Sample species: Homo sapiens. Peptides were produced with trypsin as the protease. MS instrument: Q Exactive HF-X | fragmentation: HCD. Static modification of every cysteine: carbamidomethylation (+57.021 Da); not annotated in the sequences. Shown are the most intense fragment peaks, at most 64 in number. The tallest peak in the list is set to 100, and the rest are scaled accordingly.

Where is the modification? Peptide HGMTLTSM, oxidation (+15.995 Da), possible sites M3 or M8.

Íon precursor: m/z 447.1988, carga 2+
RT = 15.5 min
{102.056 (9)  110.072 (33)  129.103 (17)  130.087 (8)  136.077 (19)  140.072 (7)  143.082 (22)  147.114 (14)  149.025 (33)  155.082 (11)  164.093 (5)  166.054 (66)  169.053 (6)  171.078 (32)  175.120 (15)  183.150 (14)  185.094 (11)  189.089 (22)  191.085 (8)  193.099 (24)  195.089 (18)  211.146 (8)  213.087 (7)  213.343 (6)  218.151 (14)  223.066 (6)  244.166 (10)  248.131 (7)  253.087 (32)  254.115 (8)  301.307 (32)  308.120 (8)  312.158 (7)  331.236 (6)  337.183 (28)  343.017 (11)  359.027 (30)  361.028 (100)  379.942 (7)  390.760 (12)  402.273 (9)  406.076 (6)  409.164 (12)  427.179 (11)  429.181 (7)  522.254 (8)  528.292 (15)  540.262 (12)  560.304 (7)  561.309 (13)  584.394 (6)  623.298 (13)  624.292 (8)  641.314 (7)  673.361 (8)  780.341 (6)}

The modification sits at M8, so the peptide is HGMTLTSM(+15.99). Judged by y1 at 166.054, y2 at 253.087 and b5 at 540.262, the fit is to M8 and not to M3.

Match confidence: confident, 99%
Assignments: {"102.056": "y1-64", "110.072": "immonium H", "166.054": "y1", "189.089": "y2-64", "195.089": "b2", "253.087": "y2", "308.120": "b3-18", "312.158": "b6-18(2+)", "409.164": "b4-18", "427.179": "b4", "522.254": "b5-18", "540.262": "b5", "623.298": "b6-18", "641.314": "b6"}